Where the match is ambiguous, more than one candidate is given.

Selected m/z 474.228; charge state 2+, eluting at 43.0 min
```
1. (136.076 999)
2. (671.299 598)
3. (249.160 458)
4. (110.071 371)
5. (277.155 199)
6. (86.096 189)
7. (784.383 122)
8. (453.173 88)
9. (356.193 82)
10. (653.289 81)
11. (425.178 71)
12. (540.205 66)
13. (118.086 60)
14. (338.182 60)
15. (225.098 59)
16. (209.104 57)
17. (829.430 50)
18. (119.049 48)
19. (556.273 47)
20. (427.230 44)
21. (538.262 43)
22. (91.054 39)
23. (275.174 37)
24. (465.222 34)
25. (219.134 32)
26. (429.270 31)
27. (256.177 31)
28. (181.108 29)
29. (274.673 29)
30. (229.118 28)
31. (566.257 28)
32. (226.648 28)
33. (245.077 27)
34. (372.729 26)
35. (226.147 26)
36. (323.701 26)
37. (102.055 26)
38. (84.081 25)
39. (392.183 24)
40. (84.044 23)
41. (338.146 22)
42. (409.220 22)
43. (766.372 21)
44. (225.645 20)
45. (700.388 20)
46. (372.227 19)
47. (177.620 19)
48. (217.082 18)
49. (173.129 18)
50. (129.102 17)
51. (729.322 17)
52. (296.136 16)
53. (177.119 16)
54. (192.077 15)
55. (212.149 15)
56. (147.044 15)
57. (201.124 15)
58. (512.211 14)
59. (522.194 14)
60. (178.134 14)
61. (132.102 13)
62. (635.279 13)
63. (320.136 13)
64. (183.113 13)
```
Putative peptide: YLDEAHSI
Probability correct: 60%
Lower-ranked matches: YIDEAHSI 40%
Ion assignments (first sequence): y1 = 132.102, y2 = 219.134, y3 = 356.193, y4 = 427.230, y5 = 556.273, y6 = 671.299, y7 = 784.383, b2 = 277.155, b3 = 392.183, b6 = 729.322, y2-H2O = 201.124, y3-H2O = 338.182, y4-H2O = 409.220, y5-H2O = 538.262, y6-H2O = 653.289, y7-H2O = 766.372, a2 = 249.160, parent-H2O++ = 465.222, internal AH-CO = 181.108, internal AH = 209.104, internal DE-CO = 217.082, internal HS = 225.098, internal LD = 229.118, internal DE = 245.077, internal AHS = 296.136, internal EAH-H2O = 320.136, internal EAH = 338.146, internal EAHS = 425.178, internal DEAH = 453.173, imm E-H2O = 84.044, imm L/I = 86.096, imm E = 102.055, imm H = 110.071, imm Y = 136.076

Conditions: organism=Homo sapiens. Sample conditions: run type: fraction series; strain: SK-N-MC expressing HLA-A*02:01; material: cells; health: Ewing sarcoma; treatment: interferon gamma; dose: 100 IU/mL; time: 24 h; extract: HLA class I peptides (bb7.2 immunoprecipitation); fraction: 4. No digest: the peptides were measured without adding a protease. Mass spectrometer: Orbitrap Fusion. Fragmentation method: HCD.